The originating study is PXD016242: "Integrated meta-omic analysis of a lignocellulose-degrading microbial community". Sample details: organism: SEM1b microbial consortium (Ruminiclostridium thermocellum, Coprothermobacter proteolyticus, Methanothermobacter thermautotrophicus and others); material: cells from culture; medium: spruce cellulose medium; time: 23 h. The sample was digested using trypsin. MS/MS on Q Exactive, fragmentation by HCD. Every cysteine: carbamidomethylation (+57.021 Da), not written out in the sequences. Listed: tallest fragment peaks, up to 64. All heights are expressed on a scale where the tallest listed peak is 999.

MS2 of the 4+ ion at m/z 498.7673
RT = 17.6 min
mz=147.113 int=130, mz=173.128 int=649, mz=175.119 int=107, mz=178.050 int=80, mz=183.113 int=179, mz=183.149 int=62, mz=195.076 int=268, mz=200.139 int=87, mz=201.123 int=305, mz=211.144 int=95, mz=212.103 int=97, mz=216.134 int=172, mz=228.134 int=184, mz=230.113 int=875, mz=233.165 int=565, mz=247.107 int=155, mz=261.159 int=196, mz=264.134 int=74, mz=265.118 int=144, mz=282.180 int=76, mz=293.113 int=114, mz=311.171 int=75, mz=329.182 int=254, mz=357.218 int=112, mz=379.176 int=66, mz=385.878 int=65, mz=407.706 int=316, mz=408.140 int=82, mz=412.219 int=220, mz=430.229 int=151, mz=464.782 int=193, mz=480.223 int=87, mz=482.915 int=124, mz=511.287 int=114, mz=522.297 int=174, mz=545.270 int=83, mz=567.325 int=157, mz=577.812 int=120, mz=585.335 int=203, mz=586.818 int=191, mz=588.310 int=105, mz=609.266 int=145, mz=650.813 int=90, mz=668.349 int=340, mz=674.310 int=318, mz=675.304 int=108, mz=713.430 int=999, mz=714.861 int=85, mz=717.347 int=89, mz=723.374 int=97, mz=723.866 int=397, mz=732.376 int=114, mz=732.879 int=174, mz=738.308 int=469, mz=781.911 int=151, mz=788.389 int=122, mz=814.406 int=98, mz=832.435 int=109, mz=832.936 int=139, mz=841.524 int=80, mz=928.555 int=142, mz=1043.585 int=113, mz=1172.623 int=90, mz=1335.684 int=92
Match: TQVTVQYEDSKPVRVDK, confident, 99%
Mods: none | Monoisotopic mass: 1991.0324 Da | Mass error: +3.9 ppm | Intensity explained: 66% | Bond coverage: 11 of 16 | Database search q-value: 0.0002 | Protein match: S-adenosylmethionine synthase (metK, F4LWW7) | Location: 179-195 | Taxon: Tepidanaerobacter acetatoxydans | Observed mass: 1991.040 Da
Peak labels:
y1 147.113
y6 713.430
y6^2 357.218
y7 841.524
y8 928.555
y8^2 464.782
y9 1043.585
y9^2 522.297
y10 1172.623
y10^2 586.818
y11 1335.684
y11^2 668.349
y12^2 732.376
y13^2 781.911
y14^2 832.435
y15^3 588.310
b2 230.113
b3 329.182
b4 430.229
y10-H2O^2 577.812
y12-H2O^2 723.374
y12-NH3^2 723.866
b2-H2O 212.103
b3-H2O 311.171
b4-H2O 412.219
b5-H2O 511.287
VT-CO internal 173.128
VT-H2O internal 183.113
QV-CO internal 200.139
VT internal 201.123
SK internal 216.134
QV internal 228.134
YE-CO internal 265.118
YE internal 293.113
YED internal 408.140
PVRVD internal 567.325
y12^2 M+1 732.879
y14^2 M+1 832.936